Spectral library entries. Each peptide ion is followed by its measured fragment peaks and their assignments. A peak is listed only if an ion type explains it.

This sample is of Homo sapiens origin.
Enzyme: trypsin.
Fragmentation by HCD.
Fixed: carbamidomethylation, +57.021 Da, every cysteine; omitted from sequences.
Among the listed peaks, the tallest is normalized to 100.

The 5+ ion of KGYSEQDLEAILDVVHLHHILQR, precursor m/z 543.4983
101.071=21 [imm(Q)]  102.055=32 [imm(E)]  110.072=52 [imm(H)]  136.076=45 [imm(Y)]  157.134=62 [AI-CO internal]
171.149=17 [VV-CO internal]  173.092=20 [EA-CO internal]  175.119=28 [y1]  185.128=36 [AI internal]  199.144=13 [VV internal]
201.087=26 [EA internal]  201.124=55 [DL-CO internal]  215.139=18 [LE-CO internal]  223.156=13 [HL-CO internal]  229.118=29 [DL internal]
237.135=11 [VH internal]  243.136=13 [LE internal]  251.150=25 [HL internal]  314.171=17 [LEA internal]  328.187=11 [LDV internal]
333.706=14 [y5^2]  349.186=26 [b3]  416.261=23 [y3]  418.209=14 [b4-H2O]  436.218=12 [b4]
451.229=14 [DVVH internal]  493.956=14 [y12^3]  527.307=51 [y8^2]  529.347=22 [y4]  576.842=35 [y9^2]
626.377=36 [y10^2]  666.407=43 [y5]  683.889=69 [y11^2]  693.317=14 [b6]  740.431=74 [y12^2]
791.320=13 [b7-NH3]  796.975=13 [y13^2]  797.481=14 [y13^2 M+1]  803.463=73 [y6]  808.347=100 [b7]
916.551=38 [y7]  921.433=13 [b8]  1053.608=26 [y8]
Confidence: very strong

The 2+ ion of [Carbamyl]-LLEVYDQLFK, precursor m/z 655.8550
120.080=11 [imm(F)]  129.102=100 [a1]  130.086=6 [y1-NH3]  136.076=28 [imm(Y)]  147.113=21 [y1]
157.097=91 [b1]  201.123=11 [EV-CO internal]  215.139=18 [LE-CO internal]  229.118=8 [EV internal]  242.150=6 [QL internal]
242.186=5 [a2]  243.134=41 [LE internal]  244.092=15 [DQ internal]  263.138=8 [VY internal]  270.181=68 [b2]
279.096=10 [YD internal]  294.181=40 [y2]  342.202=6 [LEV internal]  357.177=18 [DQL internal]  371.229=4 [a3]
378.164=8 [VYD internal]  389.217=5 [QLF internal]  392.182=5 [EVY internal]  399.223=25 [b3]  407.155=54 [YDQ internal]
407.264=23 [y3]  498.290=6 [b4]  506.224=13 [VYDQ internal]  517.313=5 [y4-H2O]  518.297=20 [y4-NH3]
520.240=17 [YDQL internal]  535.324=25 [y4]  650.352=33 [y5]  813.413=60 [y6]  912.483=46 [y7]
1017.524=7 [b8]  1023.518=10 [y8-H2O]  1041.526=41 [y8]  1154.600=17 [y9]
Confidence: very strong